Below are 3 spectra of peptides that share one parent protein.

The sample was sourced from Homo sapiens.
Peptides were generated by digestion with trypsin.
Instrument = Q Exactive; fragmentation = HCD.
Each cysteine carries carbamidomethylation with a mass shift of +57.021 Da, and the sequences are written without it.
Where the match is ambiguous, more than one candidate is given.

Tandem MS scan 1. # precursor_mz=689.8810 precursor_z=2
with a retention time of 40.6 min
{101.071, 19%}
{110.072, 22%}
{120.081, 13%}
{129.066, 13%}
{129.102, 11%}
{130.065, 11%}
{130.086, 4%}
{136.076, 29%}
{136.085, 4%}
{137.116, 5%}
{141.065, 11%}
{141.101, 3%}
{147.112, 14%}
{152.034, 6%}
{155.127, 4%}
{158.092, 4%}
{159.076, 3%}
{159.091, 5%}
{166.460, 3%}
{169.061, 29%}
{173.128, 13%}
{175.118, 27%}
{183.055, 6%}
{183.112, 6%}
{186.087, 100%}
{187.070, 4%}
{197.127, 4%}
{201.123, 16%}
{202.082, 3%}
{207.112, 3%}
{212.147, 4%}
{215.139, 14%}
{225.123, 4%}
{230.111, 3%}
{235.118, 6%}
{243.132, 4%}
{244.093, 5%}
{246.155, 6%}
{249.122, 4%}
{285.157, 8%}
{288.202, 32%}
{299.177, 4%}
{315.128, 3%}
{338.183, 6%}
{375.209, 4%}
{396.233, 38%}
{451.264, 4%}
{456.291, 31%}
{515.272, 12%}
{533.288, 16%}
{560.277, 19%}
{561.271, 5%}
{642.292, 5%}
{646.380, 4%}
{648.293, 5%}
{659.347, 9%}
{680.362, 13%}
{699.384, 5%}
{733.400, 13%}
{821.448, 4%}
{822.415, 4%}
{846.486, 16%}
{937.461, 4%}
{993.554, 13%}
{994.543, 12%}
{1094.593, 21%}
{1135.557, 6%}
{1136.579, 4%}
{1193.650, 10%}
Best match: GQVTFLSIHPSGK(+8)
Match confidence: almost certain
Runners-up: n/a
Peak assignments:
m/z 155.127: y1
m/z 212.147: y2
m/z 299.177: y3
m/z 396.233: y4
m/z 533.288: y5
m/z 646.380: y6
m/z 993.554: y9
m/z 1094.593: y10
m/z 186.087: b2
m/z 285.157: b3
m/z 733.400: b7
m/z 846.486: b8
m/z 137.116: y1-H2O
m/z 515.272: y5-H2O
m/z 169.061: b2-NH3
m/z 158.092: a2
m/z 173.128: VT-CO internal
m/z 183.112: VT-H2O internal
m/z 201.123: VT internal
m/z 235.118: HP internal
m/z 249.122: TF internal
m/z 338.183: SIH internal
m/z 451.264: LSIH internal
m/z 101.071: Q immonium
m/z 110.072: H immonium
m/z 120.081: F immonium

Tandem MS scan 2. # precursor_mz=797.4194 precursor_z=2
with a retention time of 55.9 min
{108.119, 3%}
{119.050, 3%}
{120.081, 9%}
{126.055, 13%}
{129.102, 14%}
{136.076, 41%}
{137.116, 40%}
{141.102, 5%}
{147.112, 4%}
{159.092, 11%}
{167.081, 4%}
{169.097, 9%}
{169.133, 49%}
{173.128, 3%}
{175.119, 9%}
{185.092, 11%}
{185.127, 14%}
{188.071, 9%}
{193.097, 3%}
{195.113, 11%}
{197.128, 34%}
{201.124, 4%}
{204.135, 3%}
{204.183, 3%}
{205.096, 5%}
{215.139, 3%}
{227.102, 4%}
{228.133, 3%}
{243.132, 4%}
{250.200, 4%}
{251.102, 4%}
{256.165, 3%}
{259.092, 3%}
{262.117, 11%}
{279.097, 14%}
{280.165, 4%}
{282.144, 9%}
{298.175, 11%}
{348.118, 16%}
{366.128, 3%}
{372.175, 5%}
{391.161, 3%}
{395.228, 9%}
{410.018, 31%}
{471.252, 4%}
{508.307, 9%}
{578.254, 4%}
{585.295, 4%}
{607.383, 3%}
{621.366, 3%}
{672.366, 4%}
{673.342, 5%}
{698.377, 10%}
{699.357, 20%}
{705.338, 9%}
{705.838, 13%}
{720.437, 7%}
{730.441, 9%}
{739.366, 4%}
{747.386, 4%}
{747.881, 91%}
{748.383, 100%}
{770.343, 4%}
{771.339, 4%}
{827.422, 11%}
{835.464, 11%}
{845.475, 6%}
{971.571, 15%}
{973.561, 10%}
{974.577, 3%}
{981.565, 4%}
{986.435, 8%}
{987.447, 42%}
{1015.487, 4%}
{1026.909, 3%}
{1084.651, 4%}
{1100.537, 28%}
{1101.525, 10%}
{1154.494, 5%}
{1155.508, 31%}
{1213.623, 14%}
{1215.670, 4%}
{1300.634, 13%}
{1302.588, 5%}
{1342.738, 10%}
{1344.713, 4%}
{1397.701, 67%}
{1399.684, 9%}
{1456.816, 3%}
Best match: VPPSLLCEINTNAR(+10)
Match confidence: almost certain
Runners-up: n/a
Peak assignments:
m/z 185.127: y1
m/z 256.165: y2
m/z 471.252: y4
m/z 585.295: y5
m/z 698.377: y6
m/z 827.422: y7
m/z 987.447: y8
m/z 1100.537: y9
m/z 1213.623: y10
m/z 1300.634: y11
m/z 1397.701: y12
m/z 699.357: y12 2+
m/z 747.881: y13 2+
m/z 197.128: b2
m/z 607.383: b6
m/z 739.366: y13-NH3 2+
m/z 169.133: a2
m/z 280.165: PSL-H2O internal
m/z 282.144: PPS internal
m/z 298.175: PSL internal
m/z 395.228: PPSL internal
m/z 748.383: y13 2+ 13C

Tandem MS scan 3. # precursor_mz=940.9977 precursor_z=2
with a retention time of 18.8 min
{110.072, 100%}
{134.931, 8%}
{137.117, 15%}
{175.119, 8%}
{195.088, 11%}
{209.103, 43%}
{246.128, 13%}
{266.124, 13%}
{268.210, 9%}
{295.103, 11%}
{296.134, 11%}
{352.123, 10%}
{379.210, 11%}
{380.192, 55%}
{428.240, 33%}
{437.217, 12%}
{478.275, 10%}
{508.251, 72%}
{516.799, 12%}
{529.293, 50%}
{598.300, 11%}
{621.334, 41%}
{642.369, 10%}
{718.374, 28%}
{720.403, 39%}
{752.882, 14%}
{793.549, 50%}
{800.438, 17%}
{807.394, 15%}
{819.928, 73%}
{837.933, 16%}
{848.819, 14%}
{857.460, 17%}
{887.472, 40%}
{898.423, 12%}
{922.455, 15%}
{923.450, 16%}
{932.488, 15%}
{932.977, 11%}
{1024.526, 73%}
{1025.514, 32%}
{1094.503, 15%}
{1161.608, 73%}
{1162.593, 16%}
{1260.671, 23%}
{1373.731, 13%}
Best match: IEHGALVHHSGTITCLK(+8)
Match confidence: almost certain
Runners-up: n/a
Peak assignments:
m/z 268.210: y2
m/z 428.240: y3
m/z 529.293: y4
m/z 642.369: y5
m/z 800.438: y7
m/z 887.472: y8
m/z 1024.526: y9
m/z 1161.608: y10
m/z 1260.671: y11
m/z 1373.731: y12
m/z 819.928: y15 2+
m/z 380.192: b3
m/z 437.217: b4
m/z 508.251: b5
m/z 621.334: b6
m/z 720.403: b7
m/z 857.460: b8
m/z 807.394: b15 2+
m/z 137.117: y1-H2O
m/z 718.374: b14-H2O 2+
m/z 932.488: parent-NH3 2+
m/z 195.088: HG internal
m/z 266.124: HGA internal
m/z 379.210: HGAL internal
m/z 110.072: H immonium

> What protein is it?
p21-activated protein kinase-interacting protein 1 (PAK1IP1, Q9NWT1).

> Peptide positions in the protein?
IEHGALVHHSGTITCLK (73-89), GQVTFLSIHPSGK (124-136), VPPSLLCEINTNAR (282-295).

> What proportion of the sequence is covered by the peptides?
They cover 11% of the protein, 44 of its 392 residues.